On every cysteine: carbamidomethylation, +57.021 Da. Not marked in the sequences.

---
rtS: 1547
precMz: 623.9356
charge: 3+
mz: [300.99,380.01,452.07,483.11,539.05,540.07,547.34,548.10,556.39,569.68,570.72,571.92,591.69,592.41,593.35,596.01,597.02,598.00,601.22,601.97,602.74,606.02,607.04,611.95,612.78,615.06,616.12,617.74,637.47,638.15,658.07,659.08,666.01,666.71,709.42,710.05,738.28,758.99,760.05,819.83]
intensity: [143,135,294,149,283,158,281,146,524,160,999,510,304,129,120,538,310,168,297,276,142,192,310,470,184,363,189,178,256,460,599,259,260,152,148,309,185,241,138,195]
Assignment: KNEYESSGSEYGSGYGR [90%]
Error: +2.0 ppm
Measured neutral mass: 1868.785 Da
Order not fixed by the main ion series: K1-E10, G16-R17
Identified fragments:
- 596.01: y6
- 556.39: b10++
- 638.15: b11++
- 710.05: b13++
- 452.07: y4
- 539.05: y5
- 666.01: b12++
- 758.99: y7
- 819.83: b15++
- 738.28: b14++
- 617.74: parent-H2O+++
- 760.05: y7 iso1
- 380.01: y7++

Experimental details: The proteins were cleaved with trypsin. The technique used to fragment the peptides was CID. Fragment masses are of low resolution, good to about 0.5 m/z.